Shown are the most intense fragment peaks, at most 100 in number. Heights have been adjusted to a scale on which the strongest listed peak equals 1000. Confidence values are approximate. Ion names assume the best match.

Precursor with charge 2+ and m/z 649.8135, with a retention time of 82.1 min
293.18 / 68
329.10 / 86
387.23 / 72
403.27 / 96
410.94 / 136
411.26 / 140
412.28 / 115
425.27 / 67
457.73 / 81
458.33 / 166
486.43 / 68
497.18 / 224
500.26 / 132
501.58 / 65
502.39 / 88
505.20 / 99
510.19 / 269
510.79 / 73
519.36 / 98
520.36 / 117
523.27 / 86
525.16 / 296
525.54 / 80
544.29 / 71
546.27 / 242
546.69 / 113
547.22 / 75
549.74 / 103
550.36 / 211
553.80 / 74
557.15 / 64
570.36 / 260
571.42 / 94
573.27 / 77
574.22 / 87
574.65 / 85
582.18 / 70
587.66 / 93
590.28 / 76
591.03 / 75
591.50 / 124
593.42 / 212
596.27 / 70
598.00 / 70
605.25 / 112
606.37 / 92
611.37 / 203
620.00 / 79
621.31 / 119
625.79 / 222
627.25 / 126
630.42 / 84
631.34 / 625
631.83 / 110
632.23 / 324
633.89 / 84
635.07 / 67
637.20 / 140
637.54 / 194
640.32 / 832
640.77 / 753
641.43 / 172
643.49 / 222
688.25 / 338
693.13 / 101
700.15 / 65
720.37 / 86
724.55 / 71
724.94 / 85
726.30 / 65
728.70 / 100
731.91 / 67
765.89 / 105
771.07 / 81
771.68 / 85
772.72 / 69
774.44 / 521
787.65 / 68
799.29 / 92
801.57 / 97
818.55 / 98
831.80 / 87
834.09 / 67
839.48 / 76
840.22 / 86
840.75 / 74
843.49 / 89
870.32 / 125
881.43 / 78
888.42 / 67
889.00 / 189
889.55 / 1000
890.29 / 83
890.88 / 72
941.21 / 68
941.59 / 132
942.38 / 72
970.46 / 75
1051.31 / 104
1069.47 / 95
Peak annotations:
640.32,p-H2O^2
774.44,y(6)
688.25,b(6)
525.16,b(5)
510.19,y(4)
611.37,y(5)
411.26,y(3)
1051.31,b(9)
888.42,b(8)
Peptide: [Gln->pyro-Glu]-QENGLYTVYTK
Posterior probability: 98%
Mods: cyclisation to pyroglutamate on the N-terminus | Matched intensity: 19% | Stretches of unproven order: Q1-L5, T10-K11

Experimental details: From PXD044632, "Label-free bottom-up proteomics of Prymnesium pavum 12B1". The biological material was derived from Prymnesium parvum. Sample details: strain: 12B1; material: lyophilized cell pellet; extract: tryptic peptides (urea/SDS lysate). Peptides were generated by digestion with trypsin. Measured on Orbitrap Fusion (CID). Fragment tolerance: 0.5 m/z.